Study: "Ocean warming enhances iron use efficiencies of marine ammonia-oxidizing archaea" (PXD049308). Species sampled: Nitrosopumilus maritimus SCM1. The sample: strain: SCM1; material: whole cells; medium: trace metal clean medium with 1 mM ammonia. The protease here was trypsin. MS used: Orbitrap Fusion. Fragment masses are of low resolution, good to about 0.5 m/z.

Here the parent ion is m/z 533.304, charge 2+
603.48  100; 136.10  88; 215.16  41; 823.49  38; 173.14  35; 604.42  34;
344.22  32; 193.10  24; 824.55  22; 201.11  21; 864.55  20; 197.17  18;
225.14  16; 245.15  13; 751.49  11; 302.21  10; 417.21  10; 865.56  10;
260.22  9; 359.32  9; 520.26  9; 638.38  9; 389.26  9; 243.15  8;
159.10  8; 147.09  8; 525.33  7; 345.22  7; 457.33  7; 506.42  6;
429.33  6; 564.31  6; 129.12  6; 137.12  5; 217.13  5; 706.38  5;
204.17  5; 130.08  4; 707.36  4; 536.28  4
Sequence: ELGYPFVIK
Confidence in the match: high
Chemical formula: C53H80N10O13; Calculated monoisotopic mass: 1064.5906 Da; Share of listed intensity explained: 58%; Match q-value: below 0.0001; Protein match: Succinate--CoA ligase (ADP-forming) (Nmar_1123, A9A4P1); Location: 37-45; Species: Nitrosopumilus maritimus; Measured neutral mass: 1064.593 Da; Order not fixed by the main ion series: E1-L2, G3-Y4
Fragment matches: 147.09 -> y1 | 260.22 -> y2 | 359.32 -> y3 | 506.42 -> y4 | 603.48 -> y5 | 302.21 -> y5++ | 823.49 -> y7 | 243.15 -> b2 | 707.36 -> b6 | 129.12 -> y1-H2O | 225.14 -> b2-H2O | 215.16 -> a2 | 136.10 -> imm(Y) | 604.42 -> y5 13C | 824.55 -> y7 13C